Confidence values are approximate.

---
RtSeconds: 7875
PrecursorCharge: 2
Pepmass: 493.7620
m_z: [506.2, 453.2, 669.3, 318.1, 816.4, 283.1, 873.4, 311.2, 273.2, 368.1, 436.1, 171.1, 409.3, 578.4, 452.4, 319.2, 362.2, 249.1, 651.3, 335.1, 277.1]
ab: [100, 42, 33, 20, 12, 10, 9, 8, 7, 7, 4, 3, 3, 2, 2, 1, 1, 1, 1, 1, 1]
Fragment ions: 409.3: y3 | 506.2: y4 | 669.3: y5 | 816.4: y6 | 873.4: y7 | 171.1: b2 | 318.1: b3 | 578.4: b5 | 651.3: y5-H2O | 453.2: a4
Top candidate: LGFYPSFR
Probability correct: 0.99
Modified residues: none | Theoretical neutral mass: 985.5022 Da | Residues the ladder does not order: S6-R8

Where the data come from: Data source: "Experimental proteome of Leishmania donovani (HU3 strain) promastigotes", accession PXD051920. Species sampled: Leishmania donovani. Enzyme used for proteolysis: trypsin. The spectra were recorded on LTQ Orbitrap Velos. Fragment m/z values are accurate only to about 0.5.